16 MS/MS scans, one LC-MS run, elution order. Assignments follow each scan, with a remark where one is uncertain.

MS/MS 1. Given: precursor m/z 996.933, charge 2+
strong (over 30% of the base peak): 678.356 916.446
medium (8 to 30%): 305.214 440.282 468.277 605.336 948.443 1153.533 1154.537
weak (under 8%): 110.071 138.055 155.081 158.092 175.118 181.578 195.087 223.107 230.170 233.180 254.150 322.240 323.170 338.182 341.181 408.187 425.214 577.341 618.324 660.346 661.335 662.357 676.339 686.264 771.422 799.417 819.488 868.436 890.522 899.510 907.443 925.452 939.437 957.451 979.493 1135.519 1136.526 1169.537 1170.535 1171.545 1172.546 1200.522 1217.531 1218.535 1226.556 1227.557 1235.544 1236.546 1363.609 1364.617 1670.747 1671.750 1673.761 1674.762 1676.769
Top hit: (+304.21)-YHGHS(+79.97)M(+15.99)SDPGVSYR, probability 0.70; else (+304.21)-YHGHSM(+15.99)S(+79.97)DPGVSYR, probability 0.30
Same sequence; the site is what is uncertain.
Annotation (best match): imm H = 110.071, PG internal = 155.081, y1-NH3 = 158.092, y1 = 175.118, HG internal = 195.087, PGV internal = 254.150, tag ion = 305.214, y2 = 338.182, PGVS internal = 341.181, y3-NH3 = 408.187, y3 = 425.214, a1 = 440.282, b1 = 468.277, a2 = 577.341, b2 = 605.336, y6-H2O = 660.346, y6-NH3 = 661.335, b3 = 662.357, y6 = 678.356, a4 = 771.422, b4 = 799.417, b5-H3PO4 = 868.436, b8-H3PO4 = 1217.531

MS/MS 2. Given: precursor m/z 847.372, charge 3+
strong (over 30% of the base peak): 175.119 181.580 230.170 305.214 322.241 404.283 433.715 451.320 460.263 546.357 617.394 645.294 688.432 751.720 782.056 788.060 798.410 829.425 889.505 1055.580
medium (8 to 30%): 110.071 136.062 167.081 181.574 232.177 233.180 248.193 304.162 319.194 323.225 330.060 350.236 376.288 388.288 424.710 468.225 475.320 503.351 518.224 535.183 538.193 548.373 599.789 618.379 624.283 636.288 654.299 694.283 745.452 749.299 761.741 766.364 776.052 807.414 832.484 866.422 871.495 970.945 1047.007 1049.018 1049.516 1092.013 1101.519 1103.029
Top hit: (+304.21)-VAAAAGSGPS(+79.97)PPC(+57.02)S(+79.97)PGHDRER, probability 0.99
Residues whose order the peaks leave open: P9-S10, P11-S14, P15-D18
Annotation: imm H = 110.071, y1 = 175.119, y2 = 304.162, tag ion = 305.214, a1 = 376.288, b1 = 404.283, y7-H2O²⁺ = 424.710, y7²⁺ = 433.715, y3 = 460.263, y8-H3PO4²⁺ = 468.225, b2 = 475.320, b3 = 546.357, b4 = 617.394, y11-H3PO4²⁺ = 645.294, b5 = 688.432, y11²⁺ = 694.283, b6 = 745.452, b7 = 832.484, y7 = 866.422, b8-H2O = 871.495, b8 = 889.505, b10-H3PO4 = 1055.580

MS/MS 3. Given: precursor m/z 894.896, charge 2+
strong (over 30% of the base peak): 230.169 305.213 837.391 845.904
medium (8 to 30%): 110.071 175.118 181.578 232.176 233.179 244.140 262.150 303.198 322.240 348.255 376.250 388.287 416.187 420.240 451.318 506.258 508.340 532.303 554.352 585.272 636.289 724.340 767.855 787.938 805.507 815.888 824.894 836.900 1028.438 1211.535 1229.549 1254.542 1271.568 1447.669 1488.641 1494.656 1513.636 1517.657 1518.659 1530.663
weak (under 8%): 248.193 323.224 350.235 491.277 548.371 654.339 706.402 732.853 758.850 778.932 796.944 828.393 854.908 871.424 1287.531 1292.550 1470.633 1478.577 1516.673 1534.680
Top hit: (+304.21)-DAYSSFGSRGDS(+79.97)R, probability 0.99
Residues whose order the peaks leave open: S4-D11
Annotation: y1 = 175.118, y2-H3PO4 = 244.140, tag ion = 305.213, y4-H3PO4 = 416.187, b1 = 420.240, b2 = 491.277, y12-H3PO4²⁺ = 636.289, b3 = 654.339, b11²⁺ = 724.340, b12-H3PO4²⁺ = 758.850, prec-H3PO4²⁺ = 845.904, y12-H3PO4 = 1271.568, b11 = 1447.669

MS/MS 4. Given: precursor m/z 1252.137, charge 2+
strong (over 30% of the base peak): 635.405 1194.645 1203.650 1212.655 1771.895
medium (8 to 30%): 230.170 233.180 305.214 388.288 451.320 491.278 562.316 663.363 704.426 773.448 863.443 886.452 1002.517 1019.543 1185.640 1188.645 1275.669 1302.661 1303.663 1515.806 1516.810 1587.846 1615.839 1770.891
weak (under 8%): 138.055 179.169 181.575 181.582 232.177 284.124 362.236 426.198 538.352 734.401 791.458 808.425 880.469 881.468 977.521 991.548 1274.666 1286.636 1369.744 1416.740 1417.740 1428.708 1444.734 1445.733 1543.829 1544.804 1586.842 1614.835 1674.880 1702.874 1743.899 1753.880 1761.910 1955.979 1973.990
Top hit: (+304.21)-GEATAERPGEAAVASS(+79.97)PSK(+304.21), probability 0.95
Residues whose order the peaks leave open: P8-E10, V13-A14, S15-S16
Annotation: PGE internal = 284.124, tag ion = 305.214, b1 = 362.236, PGEAA internal = 426.198, y1 = 451.320, b2 = 491.278, y2 = 538.352, b3 = 562.316, y3 = 635.405, b4 = 663.363, y4-H3PO4 = 704.426, b5 = 734.401, y5-H3PO4 = 791.458, b6 = 863.443, a7 = 991.548, b7-NH3 = 1002.517, b7 = 1019.543, a10 = 1274.666, a10 13C = 1275.669, b10 = 1302.661, b10 13C = 1303.663, a12 = 1416.740, a12 13C = 1417.740, b12 = 1444.734, b12 13C = 1445.733, a14 = 1586.842, b14 = 1614.835, b14 13C = 1615.839, b16-H3PO4 = 1770.891

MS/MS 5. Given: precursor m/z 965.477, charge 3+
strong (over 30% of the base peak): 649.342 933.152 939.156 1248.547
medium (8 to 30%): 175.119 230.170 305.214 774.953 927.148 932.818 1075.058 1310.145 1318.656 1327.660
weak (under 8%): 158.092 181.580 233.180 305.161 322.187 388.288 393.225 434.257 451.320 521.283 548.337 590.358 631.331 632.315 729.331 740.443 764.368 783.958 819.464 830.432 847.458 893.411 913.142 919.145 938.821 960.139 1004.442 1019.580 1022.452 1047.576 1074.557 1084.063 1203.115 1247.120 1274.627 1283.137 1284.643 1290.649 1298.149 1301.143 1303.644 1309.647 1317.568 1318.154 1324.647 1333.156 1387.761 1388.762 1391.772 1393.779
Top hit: (+304.21)-ERQESLK(+304.21)S(+79.97)PEEEDQQAFR, probability 0.99
Residues whose order the peaks leave open: Q3-E4, S5-L6, P9-E10
Annotation: y1-NH3 = 158.092, y1 = 175.119, y2-NH3 = 305.161, tag ion = 305.214, y2 = 322.187, y3 = 393.225, b1 = 434.257, y4 = 521.283, b2 = 590.358, y5-NH3 = 632.315, y5 = 649.342, b7²⁺ = 740.443, y6 = 764.368, b8-H3PO4²⁺ = 774.953, a4 = 819.464, b4-NH3 = 830.432, b4 = 847.458, y7 = 893.411, prec-H3PO4³⁺ = 932.818, y8-H2O = 1004.442, a6 = 1019.580, y8 = 1022.452, b6 = 1047.576, b13-H3PO4²⁺ = 1074.557, b13-H3PO4²⁺ 13C = 1075.058, y10 = 1248.547, y11-H3PO4 = 1317.568

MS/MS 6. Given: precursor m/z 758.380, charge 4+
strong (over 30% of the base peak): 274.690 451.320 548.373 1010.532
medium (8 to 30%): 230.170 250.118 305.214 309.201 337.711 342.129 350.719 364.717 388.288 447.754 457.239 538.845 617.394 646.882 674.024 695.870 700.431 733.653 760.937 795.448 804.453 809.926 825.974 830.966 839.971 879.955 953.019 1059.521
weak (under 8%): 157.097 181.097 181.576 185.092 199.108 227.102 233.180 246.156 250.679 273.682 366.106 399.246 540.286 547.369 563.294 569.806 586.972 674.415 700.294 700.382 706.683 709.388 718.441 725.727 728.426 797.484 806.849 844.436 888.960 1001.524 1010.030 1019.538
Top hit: (+304.21)-RK(+304.21)NS(+79.97)TDLDSAPEDPTS(+79.97)PK(+304.21), probability 0.95
Residues whose order the peaks leave open: R1-D6, L7-D8, S9-A10, P11-D13, P14-S16
Annotation: PT-H2O internal = 181.097, PT internal = 199.108, PE internal = 227.102, y2²⁺ = 274.690, tag ion = 305.214, y3-H3PO4²⁺ = 309.201, PED internal = 342.129, PTS(+79.97) internal = 366.106, y1 = 451.320, y5²⁺ = 457.239, b4-H3PO4²⁺ = 538.845, b8³⁺ = 540.286, y2 = 548.373, y3-H3PO4 = 617.394, b6-H3PO4²⁺ = 646.882, b6²⁺ = 695.870, b13³⁺ = 706.683, y4-H3PO4 = 718.441, b8-H3PO4²⁺ = 760.937, b9-H3PO4²⁺ = 804.453, b8²⁺ = 809.926, b10-H3PO4²⁺ = 839.971, b9-H2O²⁺ = 844.436, b10-H2O²⁺ = 879.955, b10²⁺ = 888.960, b12-H3PO4²⁺ = 953.019, b13-H3PO4²⁺ = 1010.532, b13²⁺ = 1059.521

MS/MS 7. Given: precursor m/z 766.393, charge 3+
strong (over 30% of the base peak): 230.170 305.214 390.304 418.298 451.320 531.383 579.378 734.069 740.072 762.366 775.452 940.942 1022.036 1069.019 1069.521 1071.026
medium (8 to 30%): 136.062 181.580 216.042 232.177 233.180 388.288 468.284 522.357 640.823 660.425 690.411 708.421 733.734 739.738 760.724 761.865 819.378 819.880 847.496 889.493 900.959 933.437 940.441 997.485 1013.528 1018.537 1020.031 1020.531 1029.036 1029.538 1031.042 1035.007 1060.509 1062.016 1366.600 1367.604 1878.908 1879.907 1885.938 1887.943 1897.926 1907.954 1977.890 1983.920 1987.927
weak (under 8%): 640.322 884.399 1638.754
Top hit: (+304.21)-IIEDNEY(+79.97)TAREGAK(+304.21), probability 0.45; else (+304.21)-LIEDNEY(+79.97)TAREGAK(+304.21), probability 0.45; else (+304.21)-IIEDNEYT(+79.97)AREGAK(+304.21), probability 0.05
Annotation (best match): imm Y(ph) = 216.042, tag ion = 305.214, a1 = 390.304, b1 = 418.298, y1 = 451.320, y6²⁺ = 468.284, y2 = 522.357, b2 = 531.383, y3 = 579.378, y8²⁺ = 640.322, y8²⁺ 13C = 640.823, b3 = 660.425, y4-H2O = 690.411, y4 = 708.421, prec-H3PO4³⁺ = 733.734, prec-NH3³⁺ = 760.724, y10²⁺ = 761.865, y10²⁺ 13C = 762.366, b4 = 775.452, y11²⁺ = 819.378, y11²⁺ 13C = 819.880, y5-NH3 = 847.496, b5 = 889.493, y13²⁺ = 940.441, b6 = 1018.537

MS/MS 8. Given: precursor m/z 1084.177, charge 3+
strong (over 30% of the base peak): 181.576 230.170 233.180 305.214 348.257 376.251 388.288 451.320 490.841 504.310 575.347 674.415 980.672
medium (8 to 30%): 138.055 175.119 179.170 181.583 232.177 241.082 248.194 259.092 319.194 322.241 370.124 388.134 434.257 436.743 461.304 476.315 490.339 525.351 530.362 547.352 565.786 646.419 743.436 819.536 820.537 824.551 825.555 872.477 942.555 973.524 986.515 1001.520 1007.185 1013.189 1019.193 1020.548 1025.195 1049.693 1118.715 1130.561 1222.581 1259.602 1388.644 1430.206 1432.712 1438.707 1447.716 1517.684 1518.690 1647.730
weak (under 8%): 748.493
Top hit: (+304.21)-AQAVS(+79.97)EEEEEEEGQSSS(+79.97)PK(+304.21)K(+304.21), probability 0.98
Residues whose order the peaks leave open: S5-S17, P18-K19
Annotation: EE-H2O internal = 241.082, EE internal = 259.092, tag ion = 305.214, a1 = 348.257, EEE-H2O internal = 370.124, b1 = 376.251, EEE internal = 388.134, y1 = 451.320, a2 = 476.315, y3²⁺ = 490.841, b2 = 504.310, y4-H3PO4²⁺ = 525.351, PK(+304.21) internal = 530.362, a3 = 547.352, b3 = 575.347, a4 = 646.419, b4 = 674.415, b5-H3PO4 = 743.436, b6-H3PO4 = 872.477, y3 = 980.672, b7-H3PO4 = 1001.520, y4-H3PO4 = 1049.693, b8-H3PO4 = 1130.561, b9-H3PO4 = 1259.602, b10-H3PO4 = 1388.644, b11-H3PO4 = 1517.684, b11-H3PO4 13C = 1518.690

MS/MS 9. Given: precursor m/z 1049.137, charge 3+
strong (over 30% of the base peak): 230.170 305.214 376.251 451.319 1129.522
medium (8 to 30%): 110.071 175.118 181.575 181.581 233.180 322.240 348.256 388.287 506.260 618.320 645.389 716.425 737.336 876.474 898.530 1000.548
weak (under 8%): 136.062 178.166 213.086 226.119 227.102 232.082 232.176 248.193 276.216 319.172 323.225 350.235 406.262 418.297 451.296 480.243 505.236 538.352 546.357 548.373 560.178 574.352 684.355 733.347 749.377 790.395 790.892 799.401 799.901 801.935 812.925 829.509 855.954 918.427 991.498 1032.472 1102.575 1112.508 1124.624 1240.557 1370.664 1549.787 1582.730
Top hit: (+304.21)-AK(+304.21)S(+79.97)TC(+57.02)S(+79.97)C(+57.02)PDLQPNGQDLGESGR, probability 0.50; else (+304.21)-AK(+304.21)ST(+79.97)C(+57.02)S(+79.97)C(+57.02)PDLQPNGQDLGESGR, probability 0.30; else (+304.21)-AK(+304.21)S(+79.97)T(+79.97)C(+57.02)SC(+57.02)PDLQPNGQDLGESGR, probability 0.20
Same sequence; the site is what is uncertain.
Annotation (best match): y1 = 175.118, tag ion = 305.214, y3 = 319.172, a1 = 348.256, b1 = 376.251, y5 = 505.236, y6 = 618.320, y7 = 733.347, y9 = 918.427, y10 = 1032.472, y11 = 1129.522, y12-NH3 = 1240.557, y13 = 1370.664

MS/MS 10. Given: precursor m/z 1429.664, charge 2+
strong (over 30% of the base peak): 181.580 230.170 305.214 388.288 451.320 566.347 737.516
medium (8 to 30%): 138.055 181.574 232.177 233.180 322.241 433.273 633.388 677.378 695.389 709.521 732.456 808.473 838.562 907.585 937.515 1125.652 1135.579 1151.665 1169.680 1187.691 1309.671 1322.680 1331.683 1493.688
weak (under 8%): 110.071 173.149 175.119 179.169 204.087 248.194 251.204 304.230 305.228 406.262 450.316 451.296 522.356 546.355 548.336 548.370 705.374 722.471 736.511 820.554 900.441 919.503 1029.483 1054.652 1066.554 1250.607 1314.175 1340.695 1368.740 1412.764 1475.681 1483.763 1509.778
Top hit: (+304.21)-K(+304.21)TS(+79.97)FDENDS(+79.97)EELEDK(+304.21), probability 0.95
Residues whose order the peaks leave open: S3-S9
Annotation: tag ion = 305.214, y1 = 451.320, y2-H2O = 548.336, y2 = 566.347, y3-H2O = 677.378, y3 = 695.389, a1 = 709.521, b1 = 737.516, y4 = 808.473, b2-H2O = 820.554, b2 = 838.562, b3-H3PO4 = 907.585, y5-H2O = 919.503, y5 = 937.515, b4-H3PO4 = 1054.652, y6 = 1066.554, y7-H3PO4 = 1135.579, b5-H3PO4 = 1169.680, b7-H3PO4 = 1412.764

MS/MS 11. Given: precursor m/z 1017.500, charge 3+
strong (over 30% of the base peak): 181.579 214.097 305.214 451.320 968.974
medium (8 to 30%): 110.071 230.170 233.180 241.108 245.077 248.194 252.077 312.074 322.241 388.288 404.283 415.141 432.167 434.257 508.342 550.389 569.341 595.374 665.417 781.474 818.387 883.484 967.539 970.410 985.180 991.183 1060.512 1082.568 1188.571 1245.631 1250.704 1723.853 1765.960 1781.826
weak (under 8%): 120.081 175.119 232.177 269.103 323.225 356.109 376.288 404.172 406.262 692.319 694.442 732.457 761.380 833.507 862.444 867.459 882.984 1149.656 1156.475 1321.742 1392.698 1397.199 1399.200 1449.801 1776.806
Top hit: (+304.21)-EEGS(+79.97)ELEQPFAQATSSVGPDRK(+304.21), probability 0.90
Residues whose order the peaks leave open: E2-Q8, P9-A11, S15-R21
Annotation: imm F = 120.081, tag ion = 305.214, a1 = 406.262, b1 = 434.257, y1 = 451.320, b5-H3PO4 = 818.387, y14²⁺ = 882.984, y14²⁺ 13C = 883.484, b7-H3PO4 = 1060.512, y8 = 1149.656, b8-H3PO4 = 1188.571, y9 = 1250.704, y10 = 1321.742, y11 = 1449.801

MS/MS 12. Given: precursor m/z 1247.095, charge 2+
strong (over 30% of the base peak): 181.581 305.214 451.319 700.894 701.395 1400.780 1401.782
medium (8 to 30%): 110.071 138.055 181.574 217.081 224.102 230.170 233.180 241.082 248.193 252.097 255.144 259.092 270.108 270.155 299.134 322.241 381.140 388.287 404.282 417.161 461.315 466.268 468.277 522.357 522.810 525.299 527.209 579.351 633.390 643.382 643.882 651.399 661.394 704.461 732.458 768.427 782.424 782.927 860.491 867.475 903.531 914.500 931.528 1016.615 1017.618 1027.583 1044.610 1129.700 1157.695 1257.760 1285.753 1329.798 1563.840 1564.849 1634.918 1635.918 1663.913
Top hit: (+304.21)-RAEAQALLQDYVS(+79.97)TQSAEE, probability 0.45; else (+304.21)-RAEAQALLQDYVSTQS(+79.97)AEE, probability 0.40; else (+304.21)-RAEAQALLQDYVST(+79.97)QSAEE, probability 0.15
Same sequence; the site is what is uncertain.
Annotation (best match): y2-H2O = 259.092, tag ion = 305.214, y4-H2O = 417.161, b1 = 461.315, b9²⁺ = 643.382, b9²⁺ 13C = 643.882, b3 = 661.394, b10²⁺ = 700.894, b10²⁺ 13C = 701.395, b11²⁺ = 782.424, b5 = 860.491, a6 = 903.531, b6-NH3 = 914.500, b6 = 931.528, a7 = 1016.615, a7 13C = 1017.618, b7-NH3 = 1027.583, b7 = 1044.610, a8 = 1129.700, b8 = 1157.695, a9 = 1257.760, b9 = 1285.753, b10 = 1400.780, b10 13C = 1401.782, b11 = 1563.840, b11 13C = 1564.849

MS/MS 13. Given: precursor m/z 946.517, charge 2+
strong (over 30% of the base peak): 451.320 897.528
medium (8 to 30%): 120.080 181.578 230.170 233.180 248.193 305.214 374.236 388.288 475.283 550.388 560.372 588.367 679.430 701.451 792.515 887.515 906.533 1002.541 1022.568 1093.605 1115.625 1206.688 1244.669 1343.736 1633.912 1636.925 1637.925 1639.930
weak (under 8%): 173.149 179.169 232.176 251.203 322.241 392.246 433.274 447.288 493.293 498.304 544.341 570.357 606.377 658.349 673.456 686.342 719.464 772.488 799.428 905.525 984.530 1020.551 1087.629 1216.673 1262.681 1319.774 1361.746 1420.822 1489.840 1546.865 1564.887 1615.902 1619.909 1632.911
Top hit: (+304.21)-S(+79.97)TLLADDLEVK(+304.21), probability 0.90; else (+304.21)-ST(+79.97)LLADDLEVK(+304.21), probability 0.05
Same sequence; the site is what is uncertain.
Residues whose order the peaks leave open: none
Annotation (best match): tag ion = 305.214, y1 = 451.320, b2-H3PO4 = 475.283, y2 = 550.388, b3-H3PO4 = 588.367, a3 = 658.349, y3 = 679.430, b3 = 686.342, b4-H3PO4 = 701.451, b5-H3PO4 = 772.488, y4 = 792.515, b4 = 799.428, b6-H3PO4 = 887.515, prec-H3PO4²⁺ = 897.528, b7-H3PO4 = 1002.541, y6 = 1022.568, y7 = 1093.605, b8-H3PO4 = 1115.625, y8 = 1206.688, b9-H3PO4 = 1244.669, y9 = 1319.774, b10-H3PO4 = 1343.736, y10 = 1420.822

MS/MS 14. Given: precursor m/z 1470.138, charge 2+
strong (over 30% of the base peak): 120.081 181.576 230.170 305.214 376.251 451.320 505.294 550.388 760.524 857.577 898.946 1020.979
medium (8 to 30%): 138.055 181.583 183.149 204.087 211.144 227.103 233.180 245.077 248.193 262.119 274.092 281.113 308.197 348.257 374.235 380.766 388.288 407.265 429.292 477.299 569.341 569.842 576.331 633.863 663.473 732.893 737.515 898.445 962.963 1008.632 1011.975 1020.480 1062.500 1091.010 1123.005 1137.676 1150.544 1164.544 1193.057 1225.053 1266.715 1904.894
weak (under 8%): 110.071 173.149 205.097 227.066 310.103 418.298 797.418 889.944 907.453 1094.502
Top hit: (+304.21)-AEAK(+304.21)EES(+79.97)EESDEDM(+15.99)GFGLFD, probability 0.98
Residues whose order the peaks leave open: S7-L18, F19-D20
Annotation: imm F = 120.081, GFG internal = 262.119, y2 = 281.113, tag ion = 305.214, a1 = 348.257, b1 = 376.251, a2 = 477.299, b2 = 505.294, b3 = 576.331, b11-H3PO4²⁺ = 898.445, b11-H3PO4²⁺ 13C = 898.946, b12-H3PO4²⁺ = 962.963, b4 = 1008.632, b13-H3PO4²⁺ = 1020.480, b5 = 1137.676, b6 = 1266.715

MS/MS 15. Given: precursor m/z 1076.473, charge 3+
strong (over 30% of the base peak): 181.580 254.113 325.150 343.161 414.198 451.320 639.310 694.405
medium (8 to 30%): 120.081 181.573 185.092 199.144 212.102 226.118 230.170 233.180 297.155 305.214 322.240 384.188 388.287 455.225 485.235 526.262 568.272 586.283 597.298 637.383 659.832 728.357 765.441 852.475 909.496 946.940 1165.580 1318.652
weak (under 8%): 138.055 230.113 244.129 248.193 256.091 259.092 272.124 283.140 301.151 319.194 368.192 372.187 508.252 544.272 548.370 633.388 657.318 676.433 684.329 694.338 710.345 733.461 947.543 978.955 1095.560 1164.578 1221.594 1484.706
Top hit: (+42.01)-AASAAATAAAS(+79.97)AATAASAASGSPGS(+79.97)GEGSAGGEK(+304.21), probability 0.45; else (+42.01)-AASAAATAAASAATAASAASGS(+79.97)PGS(+79.97)GEGSAGGEK(+304.21), probability 0.30; else (+42.01)-AASAAATAAASAAT(+79.97)AASAASGSPGS(+79.97)GEGSAGGEK(+304.21), probability 0.10; else (+42.01)-AASAAATAAASAATAAS(+79.97)AASGSPGS(+79.97)GEGSAGGEK(+304.21), probability 0.05
Same sequence; the site is what is uncertain.
Annotation (best match): b2 = 185.092, ASA-H2O internal = 212.102, ASA internal = 230.113, a3 = 244.129, b3-H2O = 254.113, b3 = 272.124, ASAA internal = 301.151, tag ion = 305.214, y3²⁺ = 319.194, b4-H2O = 325.150, b4 = 343.161, b5 = 414.198, y1 = 451.320, b6 = 485.235, b7-H2O = 568.272, b7 = 586.283, y3 = 637.383, b8-H2O = 639.310, b8 = 657.318, y12-H3PO4²⁺ = 659.832, y4 = 694.405, b9-H2O = 710.345, b9 = 728.357, y5 = 765.441, y6 = 852.475, y7 = 909.496, y9 = 1095.560, y10-H3PO4 = 1164.578, y11-H3PO4 = 1221.594, y12-H3PO4 = 1318.652

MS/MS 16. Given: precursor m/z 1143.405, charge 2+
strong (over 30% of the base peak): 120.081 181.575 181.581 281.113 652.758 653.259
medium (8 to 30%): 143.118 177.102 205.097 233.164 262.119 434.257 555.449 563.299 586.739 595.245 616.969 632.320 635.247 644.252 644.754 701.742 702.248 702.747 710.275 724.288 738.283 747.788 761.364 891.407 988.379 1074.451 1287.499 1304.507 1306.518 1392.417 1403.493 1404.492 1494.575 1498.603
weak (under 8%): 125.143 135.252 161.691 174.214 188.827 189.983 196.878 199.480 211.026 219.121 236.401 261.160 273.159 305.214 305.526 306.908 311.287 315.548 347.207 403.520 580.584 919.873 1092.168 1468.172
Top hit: (+304.21)-EES(+79.97)EES(+79.97)DDDMGFGLFD, probability 0.90
Residues whose order the peaks leave open: S3-E5, S6-L14, F15-D16
Annotation: imm F = 120.081, GFG internal = 262.119, y2 = 281.113, tag ion = 305.214, b1 = 434.257, b2 = 563.299, b3-H3PO4 = 632.320, b4-H3PO4 = 761.364, b5 = 988.379

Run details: Species of origin: Mus musculus. Cells lysed in urea buffer, reduced, alkylated, digested with LysC and trypsin, TMTpro 16-plex labelled and pooled. Phosphopeptides enriched by sequential metal oxide affinity chromatography (SMOAC), basic reversed-phase fractionated, analysed on an Orbitrap Eclipse with HCD MS2 or SPS MS3. Conditions of this sample: material: bone marrow-derived macrophages. For digestion, trypsin was used. The fragmentation method was HCD, and the measurements were made on Orbitrap Eclipse.